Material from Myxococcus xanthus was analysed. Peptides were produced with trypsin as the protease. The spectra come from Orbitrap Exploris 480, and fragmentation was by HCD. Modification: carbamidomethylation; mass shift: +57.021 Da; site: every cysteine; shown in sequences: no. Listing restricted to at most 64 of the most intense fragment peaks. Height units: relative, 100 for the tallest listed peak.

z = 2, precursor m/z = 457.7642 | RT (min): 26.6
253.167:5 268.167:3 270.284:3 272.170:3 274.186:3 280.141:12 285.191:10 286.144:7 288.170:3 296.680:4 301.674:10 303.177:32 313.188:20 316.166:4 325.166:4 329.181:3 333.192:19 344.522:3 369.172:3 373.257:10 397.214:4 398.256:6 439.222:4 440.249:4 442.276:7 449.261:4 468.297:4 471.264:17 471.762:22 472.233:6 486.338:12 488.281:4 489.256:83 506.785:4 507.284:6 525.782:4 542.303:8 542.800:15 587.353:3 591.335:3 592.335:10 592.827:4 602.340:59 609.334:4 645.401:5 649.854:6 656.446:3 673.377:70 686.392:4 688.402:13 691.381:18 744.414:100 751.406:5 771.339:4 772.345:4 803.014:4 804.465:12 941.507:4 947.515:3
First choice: GLAALWGAR
Confidence in the match: 0.99
Mods: none
Theoretical neutral mass: 913.5134 Da
Explained intensity: 55%
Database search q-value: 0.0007
Stretches of unproven order: G1-L2, G7-R9
Annotated peaks: 285.191 is a4, 301.674 is y5++, 303.177 is y3, 313.188 is b4, 472.233 is y4-NH3, 489.256 is y4, 602.340 is y5, 673.377 is y6, 744.414 is y7